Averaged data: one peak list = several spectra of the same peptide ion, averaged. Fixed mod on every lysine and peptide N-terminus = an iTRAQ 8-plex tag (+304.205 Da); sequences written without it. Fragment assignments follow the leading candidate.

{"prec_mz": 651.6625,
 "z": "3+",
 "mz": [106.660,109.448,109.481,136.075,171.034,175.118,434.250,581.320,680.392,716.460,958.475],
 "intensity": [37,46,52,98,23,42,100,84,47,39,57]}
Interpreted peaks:
136.075 Imm-Y
175.118 y1+
434.250 b1+
581.320 b2+
680.392 b3+
958.475 b5+
Best hit: EFVYDLFEAATGMR, 90%
Elemental formula: C82[13C]7H133N20[15N]O26S | Cleavages seen: 5 of 13 | Protein's organism: Arabidopsis thaliana | Residues whose order the peaks leave open: Y4-D5, L6-M13

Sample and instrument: The sample was sourced from Arabidopsis thaliana. Peptides were fragmented with HCD.